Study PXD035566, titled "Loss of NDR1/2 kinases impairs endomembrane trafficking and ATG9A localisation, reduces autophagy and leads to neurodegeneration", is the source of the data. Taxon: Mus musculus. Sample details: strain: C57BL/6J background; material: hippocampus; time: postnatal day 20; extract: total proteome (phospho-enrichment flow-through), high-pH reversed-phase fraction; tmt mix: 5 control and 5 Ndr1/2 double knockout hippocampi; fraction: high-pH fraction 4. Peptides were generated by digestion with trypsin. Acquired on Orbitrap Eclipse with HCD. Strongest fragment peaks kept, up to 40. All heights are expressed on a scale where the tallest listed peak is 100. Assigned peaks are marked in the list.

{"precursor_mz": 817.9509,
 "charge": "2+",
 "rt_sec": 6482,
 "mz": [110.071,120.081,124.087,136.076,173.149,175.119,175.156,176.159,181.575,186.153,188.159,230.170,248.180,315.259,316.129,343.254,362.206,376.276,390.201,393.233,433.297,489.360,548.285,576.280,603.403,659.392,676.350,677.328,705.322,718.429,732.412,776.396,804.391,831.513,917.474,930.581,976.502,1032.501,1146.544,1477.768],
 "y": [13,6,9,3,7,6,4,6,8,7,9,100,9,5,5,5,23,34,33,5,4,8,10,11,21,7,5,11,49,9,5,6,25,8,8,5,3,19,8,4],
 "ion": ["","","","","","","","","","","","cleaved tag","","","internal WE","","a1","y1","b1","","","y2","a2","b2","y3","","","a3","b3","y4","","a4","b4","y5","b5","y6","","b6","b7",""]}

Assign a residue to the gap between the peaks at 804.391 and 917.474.
The spacing of 113.083 matches leucine or isoleucine (L/I), whose residue mass is 113.084.

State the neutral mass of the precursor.
1633.887 Da, found by subtracting 1.00728 from the m/z and multiplying the difference by 2.

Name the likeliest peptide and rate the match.
[TMT6plex]-C[Carbamidomethyl]WEVIDNIK[TMT6plex]
Assignment confidence: 0.99
Could also be: none

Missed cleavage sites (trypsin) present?
Missed sites: 0.

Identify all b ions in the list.
b1, b2, b3, b4, b5, b6 and b7.

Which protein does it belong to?
FSD1-like protein (Fsd1l, Q8BYN5), residues 218 to 226.

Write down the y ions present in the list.
y1, y2, y3, y4, y5 and y6.